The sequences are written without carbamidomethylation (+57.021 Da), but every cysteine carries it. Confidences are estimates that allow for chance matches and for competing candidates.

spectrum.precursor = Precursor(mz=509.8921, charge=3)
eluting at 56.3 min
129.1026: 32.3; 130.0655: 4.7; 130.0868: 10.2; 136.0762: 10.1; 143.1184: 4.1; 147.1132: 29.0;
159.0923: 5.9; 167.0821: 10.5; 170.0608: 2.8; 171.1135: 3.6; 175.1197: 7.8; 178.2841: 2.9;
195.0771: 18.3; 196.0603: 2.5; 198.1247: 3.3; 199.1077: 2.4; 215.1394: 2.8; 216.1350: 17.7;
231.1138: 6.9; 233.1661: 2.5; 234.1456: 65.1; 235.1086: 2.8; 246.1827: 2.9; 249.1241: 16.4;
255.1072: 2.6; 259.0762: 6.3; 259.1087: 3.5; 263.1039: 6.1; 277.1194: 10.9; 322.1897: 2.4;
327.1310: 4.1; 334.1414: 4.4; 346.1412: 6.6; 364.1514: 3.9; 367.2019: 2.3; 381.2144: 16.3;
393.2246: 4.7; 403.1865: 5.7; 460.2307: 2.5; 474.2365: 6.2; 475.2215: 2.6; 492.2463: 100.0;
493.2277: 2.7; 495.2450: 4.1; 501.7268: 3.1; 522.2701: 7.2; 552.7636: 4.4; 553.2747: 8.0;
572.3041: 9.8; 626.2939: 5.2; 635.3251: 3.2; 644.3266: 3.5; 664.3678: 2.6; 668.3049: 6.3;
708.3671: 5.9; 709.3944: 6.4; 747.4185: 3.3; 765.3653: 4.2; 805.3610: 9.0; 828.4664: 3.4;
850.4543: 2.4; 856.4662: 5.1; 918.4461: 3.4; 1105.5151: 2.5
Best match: EM(ox)FDALHDWGYK 99%
Explained intensity: 25% | Order taken from the database: E1-M2, G10-Y11
Explained peaks: y1-H2O = 129.10, y1-NH3 = 130.09, imm Y = 136.08, y1 = 147.11, imm W = 159.09, b2-H2O = 259.08, y3 = 367.20, y6^2 = 403.19, y8^2 = 495.25, y9^2 = 552.76, y4 = 553.27, y10^2 = 626.29, y5 = 668.30, y6 = 805.36, y7 = 918.45

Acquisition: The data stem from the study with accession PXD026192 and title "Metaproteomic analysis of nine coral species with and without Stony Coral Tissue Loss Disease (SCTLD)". Sample conditions: organism: Colpophyllia natans; material: coral nubbin (tissue with skeleton). Enzyme used for proteolysis: trypsin. Spectra from Orbitrap Fusion Lumos.